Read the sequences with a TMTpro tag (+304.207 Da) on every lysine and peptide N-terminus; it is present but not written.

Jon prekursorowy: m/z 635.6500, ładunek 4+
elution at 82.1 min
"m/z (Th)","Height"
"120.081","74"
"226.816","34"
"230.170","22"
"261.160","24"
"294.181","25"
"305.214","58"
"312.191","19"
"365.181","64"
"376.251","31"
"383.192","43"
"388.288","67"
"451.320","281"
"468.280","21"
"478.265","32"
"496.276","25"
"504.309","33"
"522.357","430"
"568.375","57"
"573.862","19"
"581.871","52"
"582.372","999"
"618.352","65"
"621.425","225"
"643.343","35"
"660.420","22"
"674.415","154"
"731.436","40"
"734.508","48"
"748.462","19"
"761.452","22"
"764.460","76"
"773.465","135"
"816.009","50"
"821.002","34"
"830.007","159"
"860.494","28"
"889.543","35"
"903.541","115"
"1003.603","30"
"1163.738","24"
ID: AQNLKPSPTLFLVAK (99%)
Calculated monoisotopic mass: 2538.5719 Da | Source protein: Aspartate aminotransferase (aspC, Q6MQ59) | Position in protein: 8-22 | Order not shown by the fragments: P6-S7, P8-T9
Explained peaks:
mz,ion
120.081,Imm-F
261.160,int LF
294.181,int PTL-H2O
305.214,whole tag
312.191,int PTL
376.251,b1
383.192,int PSPT
451.320,y1
496.276,int PSPTL
504.309,b2
522.357,y2
573.862,b5-NH3 2+
582.372,b5 2+
618.352,b3
621.425,y3
643.343,int PSPTLF
674.415,b7 2+
731.436,b4
734.508,y4
764.460,b9-H2O 2+
773.465,b9 2+
821.002,b10-H2O 2+
830.007,b10 2+
903.541,b11 2+
1163.738,b5

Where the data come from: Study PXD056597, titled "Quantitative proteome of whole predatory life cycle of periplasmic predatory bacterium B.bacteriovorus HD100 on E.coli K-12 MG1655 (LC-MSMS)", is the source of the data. Sample from Bdellovibrio bacteriovorus HD100. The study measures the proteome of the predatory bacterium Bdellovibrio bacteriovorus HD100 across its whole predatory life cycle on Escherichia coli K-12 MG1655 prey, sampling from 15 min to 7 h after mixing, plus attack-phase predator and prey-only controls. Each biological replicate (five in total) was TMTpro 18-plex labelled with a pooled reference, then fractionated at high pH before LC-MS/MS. Sample details: strain: HD100 and K-12 MG1655; material: cell pellet; genotype: wild type; medium: Ca/HEPES buffer. Peptides were produced with trypsin as the protease. What were the spectra measured on? Orbitrap Fusion Lumos.